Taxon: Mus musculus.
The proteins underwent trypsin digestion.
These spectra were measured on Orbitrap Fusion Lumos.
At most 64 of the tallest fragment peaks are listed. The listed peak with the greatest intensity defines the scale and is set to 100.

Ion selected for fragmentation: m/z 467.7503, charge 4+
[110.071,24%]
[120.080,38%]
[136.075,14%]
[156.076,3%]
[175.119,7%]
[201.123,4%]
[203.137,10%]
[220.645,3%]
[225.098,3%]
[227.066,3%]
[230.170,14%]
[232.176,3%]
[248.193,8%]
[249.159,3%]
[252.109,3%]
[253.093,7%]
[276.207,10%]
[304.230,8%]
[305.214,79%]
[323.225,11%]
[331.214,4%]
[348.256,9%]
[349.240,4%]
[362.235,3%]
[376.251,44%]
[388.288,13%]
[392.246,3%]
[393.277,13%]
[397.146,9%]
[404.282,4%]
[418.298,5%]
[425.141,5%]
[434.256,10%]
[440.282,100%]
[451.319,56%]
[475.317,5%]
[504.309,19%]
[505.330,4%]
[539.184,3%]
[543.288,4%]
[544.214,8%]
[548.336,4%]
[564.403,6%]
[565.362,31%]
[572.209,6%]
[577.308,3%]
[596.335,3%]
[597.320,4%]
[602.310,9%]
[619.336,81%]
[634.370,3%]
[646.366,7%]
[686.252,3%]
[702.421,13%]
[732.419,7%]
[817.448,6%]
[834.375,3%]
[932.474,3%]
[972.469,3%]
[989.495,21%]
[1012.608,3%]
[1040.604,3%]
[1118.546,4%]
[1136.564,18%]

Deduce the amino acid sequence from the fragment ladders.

The neutral mass calculated from the precursor m/z 467.7503 and charge 4+ is 1866.972 Da.

y series read C-terminus first; origin at water plus a proton (19.018):
y1 451.319: +432.301 = K(+304.21)
y2 565.362: +114.043 = N
y3 702.421: +137.059 = H
y4 817.448: +115.027 = D
y5 932.474: +115.026 = D
y6 989.495: +57.021 = G
y7 1136.564: +147.069 = F
Subtracting the last y ion from MH+: 731.42 = residues not identified by this step

Starting from a proton (1.007), the b series reads from the N-terminus:
b1 376.251: +375.244 = A with the terminal +304.21
b2 504.309: +128.058 = Q
b3 619.336: +115.027 = D
b4 732.419: +113.083 = L/I

So the match is [TMTpro]-AQDLFGDDHNK[TMTpro], and its mass works out to 1866.972 Da. These steps cannot tell L from I.

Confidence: confident
Peak identities: 619.34 b3+, 305.21 tag ion, 451.32 y1+, 376.25 b1+, 120.08 imm F, 565.36 y2+, 110.07 imm H, 989.50 y6+, 504.31 b2+, 1136.56 y7+, 702.42 y3+, 348.26 a1+, 602.31 b3-NH3+, 253.09 int. DH, 732.42 b4+, 817.45 y4+, 425.14 int. GDDH, 1118.55 y7-H2O+, 548.34 y2-NH3+, 252.11 int. HN, 225.10 int. DH-CO, 932.47 y5+, 972.47 y6-NH3+